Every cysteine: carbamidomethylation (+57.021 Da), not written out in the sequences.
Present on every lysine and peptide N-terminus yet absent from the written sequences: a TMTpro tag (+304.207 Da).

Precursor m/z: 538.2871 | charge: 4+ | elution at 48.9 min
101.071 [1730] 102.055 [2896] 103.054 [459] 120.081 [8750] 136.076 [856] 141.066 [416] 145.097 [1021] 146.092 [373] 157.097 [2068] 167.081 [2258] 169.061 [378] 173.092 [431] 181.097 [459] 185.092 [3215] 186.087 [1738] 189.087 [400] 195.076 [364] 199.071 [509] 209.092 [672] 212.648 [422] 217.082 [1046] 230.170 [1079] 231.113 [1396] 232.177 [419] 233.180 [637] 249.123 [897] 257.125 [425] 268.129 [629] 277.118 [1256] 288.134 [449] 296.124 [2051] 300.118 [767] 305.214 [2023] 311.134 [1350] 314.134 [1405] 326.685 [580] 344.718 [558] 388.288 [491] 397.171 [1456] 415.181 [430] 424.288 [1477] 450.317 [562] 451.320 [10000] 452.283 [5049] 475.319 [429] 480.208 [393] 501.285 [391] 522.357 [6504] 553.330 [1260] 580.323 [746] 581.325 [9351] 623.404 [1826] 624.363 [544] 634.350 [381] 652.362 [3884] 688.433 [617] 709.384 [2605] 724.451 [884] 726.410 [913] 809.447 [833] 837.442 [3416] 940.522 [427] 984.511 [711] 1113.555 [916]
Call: FEAGQFEPSETTAK
Est. probability: 99%
Elemental formula: C84[13C]14H150N18[15N]4O31; Calculated mass: 2149.1188 Da; Matched intensity: 82%; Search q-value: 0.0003; Protein match: Cytochrome c oxidase assembly factor 6 homolog (COA6, Q5JTJ3); Location: 111-124; Protein's organism: Homo sapiens; Observed mass: 2149.119 Da; Residues the ladder does not order: S9-E10
Peaks accounted for:
- 101.071: Imm-Q
- 102.055: Imm-E
- 120.081: Imm-F
- 145.097: int TA-CO
- 157.097: int PS-CO
- 167.081: int PS-H2O
- 173.092: int TA
- 185.092: int PS
- 186.087: int GQ
- 189.087: int SE-CO
- 199.071: int SE-H2O
- 217.082: int SE
- 249.123: int FE-CO
- 257.125: int AGQ
- 277.118: int FE
- 296.124: int EPS-H2O
- 305.214: whole tag
- 314.134: int EPS
- 415.181: int PSET
- 424.288: a1
- 451.320: y1
- 452.283: b1
- 522.357: y2
- 553.330: a2
- 581.325: b2
- 623.404: y3
- 624.363: a3
- 634.350: b3-H2O
- 652.362: b3
- 709.384: b4
- 724.451: y4
- 809.447: a5
- 837.442: b5
- 940.522: y6
- 984.511: b6
- 1113.555: b7

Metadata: The sample derives from Homo sapiens. Experimental condition: strain: HEK293; material: cells; fraction: 8. Proteins were digested with trypsin. Instrument: Q Exactive, HCD.